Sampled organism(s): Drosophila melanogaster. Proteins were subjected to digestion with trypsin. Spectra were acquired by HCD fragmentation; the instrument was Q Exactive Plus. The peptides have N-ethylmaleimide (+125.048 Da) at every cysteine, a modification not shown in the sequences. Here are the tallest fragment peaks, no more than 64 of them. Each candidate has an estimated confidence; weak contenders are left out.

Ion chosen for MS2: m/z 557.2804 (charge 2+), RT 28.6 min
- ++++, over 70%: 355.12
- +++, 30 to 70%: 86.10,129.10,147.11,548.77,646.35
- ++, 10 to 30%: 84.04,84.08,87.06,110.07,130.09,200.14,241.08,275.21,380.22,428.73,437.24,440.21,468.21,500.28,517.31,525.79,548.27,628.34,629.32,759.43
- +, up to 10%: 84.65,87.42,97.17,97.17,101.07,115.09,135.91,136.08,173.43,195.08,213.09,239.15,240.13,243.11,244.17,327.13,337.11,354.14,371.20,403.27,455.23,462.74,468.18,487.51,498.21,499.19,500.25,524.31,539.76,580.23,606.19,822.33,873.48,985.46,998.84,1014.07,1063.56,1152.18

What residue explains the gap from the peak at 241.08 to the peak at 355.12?
Gap: 114.04 | Match: asparagine (N) | Residue mass: 114.04

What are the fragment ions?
[(147.11, "y1 +K"), (275.21, "y2 +K"), (403.27, "y3 +Q"), (517.31, "y4 +N"), (646.35, "y5 +E"), (759.43, "y6 +L"), (380.22, "y6++"), (873.48, "y7 +N"), (437.24, "y7++"), (241.08, "b2 +[Gln->pyro-Glu]-QE"), (355.12, "b3 +N"), (468.21, "b4 +L"), (129.10, "y1-H2O"), (130.09, "y1-NH3"), (500.28, "y4-NH3"), (628.34, "y5-H2O"), (629.32, "y5-NH3"), (428.73, "y7-NH3++"), (337.11, "b3-H2O"), (580.23, "b5-NH3"), (822.33, "b7-NH3"), (84.04, "a1"), (213.09, "a2"), (327.13, "a3"), (440.21, "a4"), (548.27, "precursor-H2O++"), (548.77, "precursor-NH3++"), (243.11, "int. NQ"), (371.20, "int. NQK"), (500.25, "int. ENQK"), (84.08, "imm(K-NH3)"), (86.10, "imm(L/I)"), (87.06, "imm(N)"), (101.07, "imm(Q)")]

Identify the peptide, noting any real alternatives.
[Gln->pyro-Glu]-QENLENQKK
Confidence: very high, 99%

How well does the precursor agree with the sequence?
Expected m/z 557.2804; deviation 0.0 ppm.

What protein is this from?
Kinesin heavy chain (Khc, P17210), residues 221 to 229 (not unique: other genes encoding it, 1).